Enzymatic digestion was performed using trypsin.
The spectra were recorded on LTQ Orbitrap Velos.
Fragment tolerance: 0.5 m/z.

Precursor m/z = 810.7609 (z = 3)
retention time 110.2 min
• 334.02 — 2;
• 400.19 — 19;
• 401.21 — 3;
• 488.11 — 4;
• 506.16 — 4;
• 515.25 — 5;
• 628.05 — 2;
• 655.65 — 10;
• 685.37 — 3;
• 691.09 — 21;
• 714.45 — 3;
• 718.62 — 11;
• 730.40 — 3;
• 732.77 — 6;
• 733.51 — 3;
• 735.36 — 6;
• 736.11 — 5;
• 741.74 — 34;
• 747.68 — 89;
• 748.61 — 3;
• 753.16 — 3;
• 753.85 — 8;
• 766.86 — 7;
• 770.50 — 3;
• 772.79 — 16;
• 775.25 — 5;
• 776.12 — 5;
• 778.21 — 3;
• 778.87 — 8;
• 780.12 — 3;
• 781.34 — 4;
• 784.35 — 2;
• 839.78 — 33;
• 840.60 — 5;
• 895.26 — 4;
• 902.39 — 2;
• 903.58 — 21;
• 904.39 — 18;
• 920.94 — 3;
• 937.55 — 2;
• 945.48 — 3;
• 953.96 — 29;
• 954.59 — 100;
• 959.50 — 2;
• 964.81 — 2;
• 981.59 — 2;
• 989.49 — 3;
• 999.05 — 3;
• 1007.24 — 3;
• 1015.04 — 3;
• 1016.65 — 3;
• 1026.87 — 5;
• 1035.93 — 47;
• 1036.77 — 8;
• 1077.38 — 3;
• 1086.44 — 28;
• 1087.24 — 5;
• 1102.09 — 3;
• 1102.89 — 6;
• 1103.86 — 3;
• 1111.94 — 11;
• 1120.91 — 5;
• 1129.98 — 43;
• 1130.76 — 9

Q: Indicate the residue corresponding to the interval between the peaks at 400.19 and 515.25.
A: Observed 115.06, residue mass 115.03, matched to aspartate (D).

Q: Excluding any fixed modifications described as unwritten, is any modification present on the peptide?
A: No.

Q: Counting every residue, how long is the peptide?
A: It contains 22 residues.

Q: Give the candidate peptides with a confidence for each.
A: ATSTYTQALLAYTFALAKDPQR (99%)

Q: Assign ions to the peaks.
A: 400.19 y3, 401.21 y3 isotope, 515.25 y4, 655.65 y11++, 691.09 y12++, 714.45 y6, 718.62 y19-H2O+++, 735.36 b7-H2O, 747.68 y13++, 839.78 y15++, 903.58 y16++, 937.55 b9, 953.96 y17++, 1035.93 y18++, 1086.44 y19++, 1129.98 y20++